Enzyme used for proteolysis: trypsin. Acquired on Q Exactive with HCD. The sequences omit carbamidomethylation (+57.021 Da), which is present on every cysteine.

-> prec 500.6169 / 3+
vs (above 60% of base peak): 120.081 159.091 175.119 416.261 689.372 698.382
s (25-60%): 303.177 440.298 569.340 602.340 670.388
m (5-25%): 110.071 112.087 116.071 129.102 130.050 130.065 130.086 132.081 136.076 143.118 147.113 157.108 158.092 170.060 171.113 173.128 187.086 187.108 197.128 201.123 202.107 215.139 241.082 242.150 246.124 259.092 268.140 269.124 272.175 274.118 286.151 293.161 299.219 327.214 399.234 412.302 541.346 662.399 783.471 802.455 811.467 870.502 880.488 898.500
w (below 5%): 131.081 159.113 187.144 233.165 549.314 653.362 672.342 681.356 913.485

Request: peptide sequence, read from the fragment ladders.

The precursor m/z of 500.6169 at charge 3+ translates to a neutral mass of 1498.829 Da.

y fragments, read from the C-terminus, starting with one water and one proton (19.018):
y1 175.119: +156.101 = R
y2 303.177: +128.058 = Q
y3 416.261: +113.084 = L/I
y4 602.340: +186.079 = W
y5 689.372: +87.032 = S
y6 802.455: +113.083 = L/I
Delta (MH+ - last y): 697.38 = a gap, left open

Take a proton (1.007) as the start and read the b series from the N-terminus:
b? 327.214: +326.207 = a gap, left open
b? 440.298: +113.084 = L/I
b? 569.340: +129.042 = E
b? 698.382: +129.042 = E
b? 811.467: +113.085 = L/I
b? 898.500: +87.033 = S

Combined: {326.207}LEELSWLQR. These steps give only the mass of each gap. I and L are not distinguished.

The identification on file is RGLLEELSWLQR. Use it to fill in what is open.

Gap 326.207 -> RGL (326.207)
Calculated mass 1498.826 Da; observed 1498.829 Da.

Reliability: 0.99
Assigned peaks: 112.09 is imm. R-NH3 | 143.12 is int(GL-CO) | 157.11 is y1-H2O | 158.09 is y1-NH3 | 159.09 is imm. W | 171.11 is int(GL) | 173.13 is int(LS-CO) | 175.12 is y1 | 201.12 is int(LS) | 241.08 is int(EE-H2O) | 242.15 is int(LQ) | 246.12 is int(SW-CO) | 259.09 is int(EE) | 274.12 is int(SW) | 286.15 is y2-NH3 | 293.16 is y4-NH3²⁺ | 299.22 is a3 | 303.18 is y2 | 327.21 is b3 | 399.23 is y3-NH3 | 412.30 is a4 | 416.26 is y3 | 440.30 is b4 | 541.35 is a5 | 569.34 is b5 | 602.34 is y4 | 670.39 is a6 | 672.34 is y5-NH3 | 681.36 is b6-NH3 | 689.37 is y5 | 698.38 is b6 | 783.47 is a7 | 802.46 is y6 | 811.47 is b7 | 870.50 is a8 | 880.49 is b8-H2O | 898.50 is b8 | 913.49 is y7-H2O